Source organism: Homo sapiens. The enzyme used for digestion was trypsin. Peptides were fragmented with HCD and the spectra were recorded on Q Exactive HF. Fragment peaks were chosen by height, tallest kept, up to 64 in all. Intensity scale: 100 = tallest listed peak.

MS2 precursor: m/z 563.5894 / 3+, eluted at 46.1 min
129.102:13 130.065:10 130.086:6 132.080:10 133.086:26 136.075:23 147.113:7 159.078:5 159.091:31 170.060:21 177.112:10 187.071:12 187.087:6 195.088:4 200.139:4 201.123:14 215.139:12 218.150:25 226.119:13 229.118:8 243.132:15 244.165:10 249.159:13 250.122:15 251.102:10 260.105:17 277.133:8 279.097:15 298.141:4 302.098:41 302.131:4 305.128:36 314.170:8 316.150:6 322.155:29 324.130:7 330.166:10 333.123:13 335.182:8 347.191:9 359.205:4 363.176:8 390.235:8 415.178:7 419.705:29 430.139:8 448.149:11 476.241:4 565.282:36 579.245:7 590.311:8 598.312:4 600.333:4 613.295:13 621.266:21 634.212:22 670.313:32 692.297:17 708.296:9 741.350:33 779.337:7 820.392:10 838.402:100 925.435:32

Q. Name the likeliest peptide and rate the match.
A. WYDADLSPAGHEEAK
Certainty: 0.99

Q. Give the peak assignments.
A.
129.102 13 y1-H2O
130.065 10 unassigned
130.086 6 y1-NH3
132.080 10 unassigned
133.086 26 unassigned
136.075 23 immonium Y
147.113 7 y1
159.078 5 unassigned
159.091 31 immonium W
170.060 21 unassigned
177.112 10 unassigned
187.071 12 DA internal
187.087 6 unassigned
195.088 4 GH internal
200.139 4 y2-H2O
201.123 14 y2-NH3
215.139 12 unassigned
218.150 25 y2
226.119 13 PAG internal
229.118 8 DL internal
243.132 15 unassigned
244.165 10 unassigned
249.159 13 unassigned
250.122 15 unassigned
251.102 10 YD-CO internal
260.105 17 unassigned
277.133 8 unassigned
279.097 15 YD internal
298.141 4 y5-H2O 2+
302.098 41 DAD internal
302.131 4 unassigned
305.128 36 unassigned
314.170 8 unassigned
316.150 6 DLS internal
322.155 29 a2
324.130 7 GHE internal
330.166 10 y3-NH3
333.123 13 unassigned
335.182 8 unassigned
347.191 9 y3
359.205 4 unassigned
363.176 8 PAGH internal
390.235 8 unassigned
415.178 7 DADL internal
419.705 29 y8 2+
430.139 8 unassigned
448.149 11 unassigned
476.241 4 unassigned
565.282 36 unassigned
579.245 7 unassigned
590.311 8 unassigned
598.312 4 unassigned
600.333 4 unassigned
613.295 13 y5
621.266 21 unassigned
634.212 22 unassigned
670.313 32 y6
692.297 17 unassigned
708.296 9 unassigned
741.350 33 y7
779.337 7 unassigned
820.392 10 y8-H2O
838.402 100 y8
925.435 32 y9